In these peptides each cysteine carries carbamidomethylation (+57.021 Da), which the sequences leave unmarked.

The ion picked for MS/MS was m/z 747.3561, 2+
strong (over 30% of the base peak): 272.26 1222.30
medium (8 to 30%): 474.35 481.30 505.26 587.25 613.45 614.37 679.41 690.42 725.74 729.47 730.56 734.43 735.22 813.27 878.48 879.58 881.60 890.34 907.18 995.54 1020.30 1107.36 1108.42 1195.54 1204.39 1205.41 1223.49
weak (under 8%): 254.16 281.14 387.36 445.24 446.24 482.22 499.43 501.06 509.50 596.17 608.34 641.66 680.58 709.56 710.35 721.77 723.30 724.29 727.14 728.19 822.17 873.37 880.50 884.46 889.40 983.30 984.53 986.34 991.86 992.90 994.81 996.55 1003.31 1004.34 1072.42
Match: NPSSLNMYLSDPR
Conf.: firm
Modified residues: none; Theoretical neutral mass: 1492.6980 Da; Matched intensity: 59%; Backbone bonds with an ion: 9 of 12; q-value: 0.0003; Precursor neutral mass: 1492.698 Da
Marked peaks: 254.16: y2-H2O; 272.26: y2; 281.14: b3-H2O; 474.35: y4; 481.30: b5-H2O; 587.25: y5; 596.17: b6-NH3; 613.45: b6; 690.42: y12 2+; 727.14: b7-NH3; 881.60: y7; 889.40: b8-H2O; 890.34: b8-NH3; 907.18: b8; 995.54: y8; 996.55: y8 13C; 1003.31: b9-NH3; 1004.34: b9-NH3 13C; 1020.30: b9; 1107.36: b10; 1108.42: y9; 1195.54: y10; 1204.39: b11-H2O; 1205.41: b11-H2O 13C; 1222.30: b11; 1223.49: b11 13C

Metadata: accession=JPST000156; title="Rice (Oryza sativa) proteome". The sample material stems from Oryza sativa. Sample details: material: undifferentiated cultured cells; extract: tryptic digest. Proteolytic enzyme: trypsin. MS instrument: LTQ Orbitrap. Expect fragment mass errors of up to 0.5 m/z.